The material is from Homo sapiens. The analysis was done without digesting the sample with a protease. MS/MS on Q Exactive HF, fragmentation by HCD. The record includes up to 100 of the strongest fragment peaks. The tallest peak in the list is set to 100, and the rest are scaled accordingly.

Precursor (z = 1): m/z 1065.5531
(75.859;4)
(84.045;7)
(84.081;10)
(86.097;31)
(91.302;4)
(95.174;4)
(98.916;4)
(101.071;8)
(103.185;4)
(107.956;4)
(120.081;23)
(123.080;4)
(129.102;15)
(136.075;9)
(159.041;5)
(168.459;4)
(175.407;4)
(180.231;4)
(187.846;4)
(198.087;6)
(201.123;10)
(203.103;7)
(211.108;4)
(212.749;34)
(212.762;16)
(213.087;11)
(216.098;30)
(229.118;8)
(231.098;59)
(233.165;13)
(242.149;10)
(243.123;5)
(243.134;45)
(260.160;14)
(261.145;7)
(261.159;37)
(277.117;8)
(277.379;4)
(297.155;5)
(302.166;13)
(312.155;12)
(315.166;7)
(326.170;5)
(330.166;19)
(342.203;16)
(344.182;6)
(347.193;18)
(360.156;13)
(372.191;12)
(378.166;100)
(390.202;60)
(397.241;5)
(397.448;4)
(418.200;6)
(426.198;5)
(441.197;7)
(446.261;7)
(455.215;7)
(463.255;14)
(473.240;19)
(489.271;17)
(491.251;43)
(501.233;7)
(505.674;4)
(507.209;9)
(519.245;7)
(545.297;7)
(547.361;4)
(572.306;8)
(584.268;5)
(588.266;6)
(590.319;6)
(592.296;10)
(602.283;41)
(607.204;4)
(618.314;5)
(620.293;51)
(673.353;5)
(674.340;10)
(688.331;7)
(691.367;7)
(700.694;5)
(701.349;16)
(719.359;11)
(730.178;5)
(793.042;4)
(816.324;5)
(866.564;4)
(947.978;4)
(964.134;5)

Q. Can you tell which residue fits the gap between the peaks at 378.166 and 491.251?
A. The observed gap, 113.085, agrees with the residue mass of leucine or isoleucine (L/I), 113.084.

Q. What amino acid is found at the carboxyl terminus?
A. L/I (leucine or isoleucine).

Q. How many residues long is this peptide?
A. Peptide length = 9 residues.

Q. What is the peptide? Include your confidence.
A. TEFLEVSQL
Match confidence: confident

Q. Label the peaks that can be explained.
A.
378.166  b_3
390.202  int(EFL)
231.098  b_2
620.293  b_5
491.251  b_4
602.283  b_5-H2O
86.097  imm L/I
120.081  imm F
473.240  b_4-H2O
347.193  y_3
489.271  int(FLEV)
342.203  int(LEV)
701.349  b_6-H2O
260.160  y_2
463.255  a_4
372.191  int(EFL-H2O)
719.359  b_6
242.149  y_2-H2O
592.296  a_5
101.071  imm Q
315.166  int(VSQ)
446.261  y_4
691.367  a_6
84.045  imm E-H2O
203.103  a_2
519.245  int(EFLE)
297.155  int(VSQ-H2O)

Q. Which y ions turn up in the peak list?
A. y2, y3 and y4.

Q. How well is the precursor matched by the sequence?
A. Theoretical m/z = 1065.5463, thus error = +6.4 ppm.

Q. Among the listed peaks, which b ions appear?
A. b2, b3, b4, b5 and b6.